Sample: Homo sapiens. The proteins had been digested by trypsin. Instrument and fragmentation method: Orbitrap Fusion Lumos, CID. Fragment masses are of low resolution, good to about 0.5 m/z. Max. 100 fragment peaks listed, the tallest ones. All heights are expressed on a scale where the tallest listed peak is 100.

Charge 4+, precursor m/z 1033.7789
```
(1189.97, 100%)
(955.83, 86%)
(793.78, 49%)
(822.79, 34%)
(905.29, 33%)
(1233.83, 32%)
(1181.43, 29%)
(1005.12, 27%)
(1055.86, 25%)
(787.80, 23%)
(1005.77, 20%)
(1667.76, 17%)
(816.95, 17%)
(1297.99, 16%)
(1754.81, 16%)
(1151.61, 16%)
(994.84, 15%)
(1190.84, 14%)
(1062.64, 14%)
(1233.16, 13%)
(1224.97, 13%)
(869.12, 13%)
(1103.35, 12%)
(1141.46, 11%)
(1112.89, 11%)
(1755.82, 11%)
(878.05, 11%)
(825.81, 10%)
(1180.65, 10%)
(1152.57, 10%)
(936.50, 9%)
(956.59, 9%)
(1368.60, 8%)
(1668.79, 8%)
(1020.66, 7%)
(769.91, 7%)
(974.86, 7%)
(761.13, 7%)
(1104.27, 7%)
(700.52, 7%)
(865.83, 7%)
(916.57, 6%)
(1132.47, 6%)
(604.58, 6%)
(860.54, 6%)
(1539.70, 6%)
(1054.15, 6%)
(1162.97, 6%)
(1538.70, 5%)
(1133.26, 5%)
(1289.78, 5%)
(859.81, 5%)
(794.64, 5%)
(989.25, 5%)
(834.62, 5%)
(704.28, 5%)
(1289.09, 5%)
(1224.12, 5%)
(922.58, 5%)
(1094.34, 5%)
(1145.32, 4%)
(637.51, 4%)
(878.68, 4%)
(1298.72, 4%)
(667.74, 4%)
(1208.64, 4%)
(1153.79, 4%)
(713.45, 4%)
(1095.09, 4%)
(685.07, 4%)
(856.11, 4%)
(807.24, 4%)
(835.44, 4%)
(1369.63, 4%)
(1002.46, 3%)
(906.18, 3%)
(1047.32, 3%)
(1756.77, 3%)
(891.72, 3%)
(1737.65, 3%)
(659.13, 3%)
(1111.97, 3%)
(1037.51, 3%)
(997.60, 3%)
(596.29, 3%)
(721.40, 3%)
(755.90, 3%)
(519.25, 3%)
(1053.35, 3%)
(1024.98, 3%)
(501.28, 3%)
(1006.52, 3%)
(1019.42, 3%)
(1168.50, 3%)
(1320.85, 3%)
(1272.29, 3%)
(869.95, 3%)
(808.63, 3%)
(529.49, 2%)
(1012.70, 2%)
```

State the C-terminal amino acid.
K, that is, lysine.

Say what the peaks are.
b2-H2O+ 501.28 | b2+ 519.25 | b4+ 721.40 | y18+++ 793.78 | y19+++ 822.79 | b14++ 878.05 | y12++ 905.29 | b6+ 936.50 | y13++ 955.83 | y24+++ 994.84 | y14++ 1005.12 | b7+ 1037.51 | y15++ 1055.86 | b18++ 1062.64 | y16++ 1112.89 | y17++ 1141.46 | b8+ 1151.61 | b8+ 13C 1152.57 | a9+ or y18-H2O++ 1180.65 | y18++ 1189.97 | b9+ 1208.64 | y19++ 1233.16 | y20++ 1297.99 | b10+ 1368.60 | b10+ 13C 1369.63 | b12+ 1538.70 | b13+ 1667.76 | b13+ 13C 1668.79 | b14+ 1754.81 | b14+ 13C 1755.82

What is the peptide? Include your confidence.
[+229.1629]-C[+57.0215]ESDNTTNGC[+57.0215]GLESPGNTVTPVNVNEVK[+229.1629]PINK[+229.1629], confident

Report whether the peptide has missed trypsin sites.
It has none.

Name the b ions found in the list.
b2, b4, b6, b7, b8, b9, b10, b12, b13, b14 and b18.